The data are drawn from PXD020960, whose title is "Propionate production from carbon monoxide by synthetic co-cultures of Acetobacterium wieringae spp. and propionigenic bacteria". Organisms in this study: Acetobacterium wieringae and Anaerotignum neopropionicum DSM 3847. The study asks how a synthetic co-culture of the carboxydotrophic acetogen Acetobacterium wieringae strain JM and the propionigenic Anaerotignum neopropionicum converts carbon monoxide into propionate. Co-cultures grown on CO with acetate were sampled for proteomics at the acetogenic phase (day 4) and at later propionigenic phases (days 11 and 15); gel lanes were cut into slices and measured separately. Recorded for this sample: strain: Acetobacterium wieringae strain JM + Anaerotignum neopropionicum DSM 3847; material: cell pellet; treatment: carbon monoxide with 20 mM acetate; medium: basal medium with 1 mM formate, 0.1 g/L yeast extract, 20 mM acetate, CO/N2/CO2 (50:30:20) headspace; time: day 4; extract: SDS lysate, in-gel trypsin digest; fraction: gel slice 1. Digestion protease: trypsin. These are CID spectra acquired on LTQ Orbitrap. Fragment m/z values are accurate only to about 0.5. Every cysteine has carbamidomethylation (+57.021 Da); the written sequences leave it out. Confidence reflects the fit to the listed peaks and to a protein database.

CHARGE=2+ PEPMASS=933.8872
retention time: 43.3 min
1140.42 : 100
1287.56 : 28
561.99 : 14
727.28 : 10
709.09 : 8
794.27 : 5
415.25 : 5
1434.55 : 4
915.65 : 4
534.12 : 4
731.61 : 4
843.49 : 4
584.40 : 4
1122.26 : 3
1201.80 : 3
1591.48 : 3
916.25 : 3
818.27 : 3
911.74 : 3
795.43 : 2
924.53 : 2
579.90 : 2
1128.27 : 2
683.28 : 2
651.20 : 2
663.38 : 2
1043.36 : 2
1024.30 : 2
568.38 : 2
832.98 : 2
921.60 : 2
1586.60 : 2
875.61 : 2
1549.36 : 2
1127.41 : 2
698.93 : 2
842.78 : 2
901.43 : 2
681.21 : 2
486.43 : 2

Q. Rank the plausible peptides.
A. EGMDFFPLSCDYEEK (prob. 0.99)

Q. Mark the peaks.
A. y5+ (683.28), y9+ (1140.42), y10+ (1287.56), b6+ (727.28), b13+ (1591.48), y9-H2O++ or b5-H2O+ (561.99)

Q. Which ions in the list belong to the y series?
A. y5, y9 and y10.

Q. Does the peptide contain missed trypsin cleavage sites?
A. No site was missed.

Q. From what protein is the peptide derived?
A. Polyribonucleotide nucleotidyltransferase (pnp, A0A1F2PEK1, Acetobacterium wieringae), residues 49 to 63.